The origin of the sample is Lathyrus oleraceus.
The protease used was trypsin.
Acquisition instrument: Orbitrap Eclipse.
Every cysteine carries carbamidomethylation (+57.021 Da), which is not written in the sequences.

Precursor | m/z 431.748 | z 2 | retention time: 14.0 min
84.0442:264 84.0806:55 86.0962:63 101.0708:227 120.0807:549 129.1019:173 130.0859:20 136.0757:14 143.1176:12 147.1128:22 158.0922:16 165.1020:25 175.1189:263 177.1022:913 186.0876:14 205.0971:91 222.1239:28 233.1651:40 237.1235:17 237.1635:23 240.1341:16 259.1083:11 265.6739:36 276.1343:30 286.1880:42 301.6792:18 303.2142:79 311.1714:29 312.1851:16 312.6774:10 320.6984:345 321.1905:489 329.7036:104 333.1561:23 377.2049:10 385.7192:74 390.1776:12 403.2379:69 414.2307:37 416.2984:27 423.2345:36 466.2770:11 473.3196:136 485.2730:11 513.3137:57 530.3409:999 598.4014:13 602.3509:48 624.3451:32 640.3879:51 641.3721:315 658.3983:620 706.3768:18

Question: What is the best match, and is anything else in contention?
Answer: GFQGGIKR (confidence 0.99)

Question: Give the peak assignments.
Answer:
175.12	y_1
303.21	y_2
416.30	y_3
473.32	y_4
237.16	y_4^2
530.34	y_5
265.67	y_5^2
658.40	y_6
329.70	y_6^2
403.24	y_7^2
205.10	b_2
333.16	b_3
390.18	b_4
158.09	y_1-NH3
286.19	y_2-NH3
513.31	y_5-NH3
641.37	y_6-NH3
321.19	y_6-NH3^2
177.10	a_2
423.23	parent-NH3^2
186.09	int QG
276.13	int FQ
84.04	immonium Q-NH3
84.08	immonium K-NH3
86.10	immonium L/I
101.07	immonium Q
120.08	immonium F